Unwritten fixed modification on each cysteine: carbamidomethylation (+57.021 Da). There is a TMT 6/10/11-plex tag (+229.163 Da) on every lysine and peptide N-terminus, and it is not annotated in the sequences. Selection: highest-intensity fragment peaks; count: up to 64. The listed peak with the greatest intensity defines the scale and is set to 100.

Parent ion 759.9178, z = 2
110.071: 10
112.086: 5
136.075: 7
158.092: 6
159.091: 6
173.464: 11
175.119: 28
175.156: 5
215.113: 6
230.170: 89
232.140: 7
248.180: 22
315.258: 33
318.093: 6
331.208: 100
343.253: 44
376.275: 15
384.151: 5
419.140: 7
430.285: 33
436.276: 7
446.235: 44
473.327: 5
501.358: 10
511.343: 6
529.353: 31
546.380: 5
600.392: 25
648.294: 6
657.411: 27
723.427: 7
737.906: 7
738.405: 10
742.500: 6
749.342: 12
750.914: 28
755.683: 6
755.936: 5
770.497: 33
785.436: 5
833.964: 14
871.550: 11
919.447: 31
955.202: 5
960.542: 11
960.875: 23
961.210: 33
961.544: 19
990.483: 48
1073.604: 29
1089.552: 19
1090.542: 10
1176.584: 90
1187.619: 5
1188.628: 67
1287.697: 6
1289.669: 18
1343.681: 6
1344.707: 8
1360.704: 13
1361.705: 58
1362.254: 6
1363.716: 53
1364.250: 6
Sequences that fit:
1. ISVAGITSDN(+0.98)VGR	99%
Elemental formula: C61[13C]4H112N17[15N]O23 | Explained intensity: 68% | Organism: Chaetomium thermophilum | Order not fixed by the main ion series: S8-D9
Annotation:
mz,ion
331.208,y3
1176.584,y12
230.170,tag ion
1188.628,b10
990.483,y10
343.253,b1
446.235,y4
430.285,b2
315.258,a1
770.497,b6
919.447,y9
529.353,b3
1073.604,b9
750.914,precursor-H2O 2+
175.119,y1
657.411,b5
600.392,b4
1089.552,y11
749.342,y7
871.550,b7
501.358,a3
1344.707,b12
232.140,y2
419.140,internal TSDN(+0.98)
215.113,y2-NH3
318.093,internal SDN(+0.98)
1287.697,b11
648.294,y6
511.343,b3-H2O
742.500,a6
158.092,y1-NH3
112.086,imm(R-NH3)

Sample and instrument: This sample is of Thermochaetoides thermophila origin. The sample: strain: CGMCC 3.17990; material: mycelium; medium: CCM medium; time: 3 days growth; temperature: 30, 50 and 55 °C mixed in one TMT set; fraction: 18. Peptides were produced with trypsin as the protease. Acquired on Q Exactive Plus with HCD.